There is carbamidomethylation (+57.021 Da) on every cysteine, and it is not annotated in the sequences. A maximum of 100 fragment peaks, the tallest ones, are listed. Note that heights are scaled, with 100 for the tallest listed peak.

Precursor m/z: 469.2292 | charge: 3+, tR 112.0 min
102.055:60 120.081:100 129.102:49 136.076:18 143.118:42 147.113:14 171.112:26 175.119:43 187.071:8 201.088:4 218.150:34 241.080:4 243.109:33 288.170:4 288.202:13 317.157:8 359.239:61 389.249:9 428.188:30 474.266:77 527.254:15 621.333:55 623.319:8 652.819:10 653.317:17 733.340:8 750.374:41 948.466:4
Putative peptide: NQGQVEEFDAIR (high, 99%)
Mods: none
Molecular formula: C59H92N18O22
Theoretical neutral mass: 1404.6634 Da
Matched intensity: 68%
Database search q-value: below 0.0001
Protein: DNA-directed RNA polymerase subunit beta' (rpoC, Q88QP1)
Protein positions: 10-21
Organism: Pseudomonas putida
Measured neutral mass: 1404.666 Da
Assigned peaks: imm F (120.081) | y4+ (474.266) | y3+ (359.239) | imm E (102.055) | y5+ (621.333) | y1+ (175.119) | y6+ (750.374) | b2+ (243.109) | b4+ (428.188) | b5+ (527.254) | y2+ (288.202) | internal-DA (187.071)

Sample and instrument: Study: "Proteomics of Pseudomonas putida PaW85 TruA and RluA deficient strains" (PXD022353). The material is from Pseudomonas putida KT2440. Digestion: trypsin. The data come from LTQ Orbitrap XL.